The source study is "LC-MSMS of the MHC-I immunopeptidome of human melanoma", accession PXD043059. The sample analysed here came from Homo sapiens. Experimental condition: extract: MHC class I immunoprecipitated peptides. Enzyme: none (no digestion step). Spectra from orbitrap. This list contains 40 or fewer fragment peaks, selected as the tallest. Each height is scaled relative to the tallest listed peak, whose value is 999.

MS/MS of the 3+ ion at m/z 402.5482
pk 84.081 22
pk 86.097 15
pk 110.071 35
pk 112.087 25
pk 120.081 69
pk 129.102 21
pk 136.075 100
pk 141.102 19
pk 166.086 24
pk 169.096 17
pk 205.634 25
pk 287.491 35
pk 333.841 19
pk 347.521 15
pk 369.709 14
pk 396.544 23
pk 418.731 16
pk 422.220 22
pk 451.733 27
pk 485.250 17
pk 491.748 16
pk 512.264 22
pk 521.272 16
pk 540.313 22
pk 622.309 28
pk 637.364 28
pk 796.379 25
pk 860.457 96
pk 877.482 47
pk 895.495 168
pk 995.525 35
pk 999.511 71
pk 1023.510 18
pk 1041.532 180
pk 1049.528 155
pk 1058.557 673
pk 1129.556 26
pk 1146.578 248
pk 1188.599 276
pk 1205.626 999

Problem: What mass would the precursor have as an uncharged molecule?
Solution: Mass (neutral) 1204.623 Da, computed as (m/z − 1.00728) × 3.

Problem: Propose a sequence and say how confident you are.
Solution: {"RPRSSHRYF": 0.99}

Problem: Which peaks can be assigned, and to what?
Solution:
110.07 → imm(H)
112.09 → imm(R-NH3)
120.08 → imm(F)
136.08 → imm(Y)
166.09 → y1
205.63 → b3++
396.54 → precursor-H2O+++
485.25 → y3
512.26 → b8-NH3++
622.31 → y4
796.38 → y6
860.46 → b7-NH3
877.48 → b7
1049.53 → y8
1205.63 → precursor

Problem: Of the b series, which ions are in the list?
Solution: b3 and b7.